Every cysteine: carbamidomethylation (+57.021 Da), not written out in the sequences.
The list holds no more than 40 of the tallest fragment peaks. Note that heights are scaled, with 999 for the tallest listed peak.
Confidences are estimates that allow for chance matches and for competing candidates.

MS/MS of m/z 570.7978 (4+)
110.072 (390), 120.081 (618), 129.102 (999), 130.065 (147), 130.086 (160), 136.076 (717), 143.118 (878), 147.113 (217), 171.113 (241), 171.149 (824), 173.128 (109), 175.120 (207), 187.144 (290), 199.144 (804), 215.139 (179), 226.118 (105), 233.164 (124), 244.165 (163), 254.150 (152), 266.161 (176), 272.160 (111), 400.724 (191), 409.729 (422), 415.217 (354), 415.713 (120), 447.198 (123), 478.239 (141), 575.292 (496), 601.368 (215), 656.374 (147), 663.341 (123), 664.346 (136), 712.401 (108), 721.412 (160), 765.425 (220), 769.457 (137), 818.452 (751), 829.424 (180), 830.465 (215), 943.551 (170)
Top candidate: AVDEKGWEYGITIPPDHKPK
Conf.: fairly high
Error: +1.5 ppm
Explained intensity: 51%
Backbone bonds with an ion: 4 of 19
Protein: Myoferlin (MYOF, Q9NZM1)
Residues whose order the peaks leave open: A1-V2, D3-I13, P14-K18
Annotated peaks: {"y1": 147.113, "y2": 244.165, "y7": 818.452, "y7^2+": 409.729, "b2": 171.113, "y1-H2O": 129.102, "y1-NH3": 130.086, "y7-H2O^2+": 400.724, "a2": 143.118, "int. GIT-H2O": 254.150, "int. GIT": 272.160, "int. PPDH": 447.198, "int. PDHK": 478.239, "int. PPDHK": 575.292, "immonium H": 110.072, "immonium Y": 136.076}

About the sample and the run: Species: Homo sapiens. Sample details: material: primary fibroblasts; treatment: interleukin 1-beta; extract: cytoplasmic fraction; method: Q Exactive, data-dependent, label-free. The protease used was trypsin. Peptides were fragmented with HCD.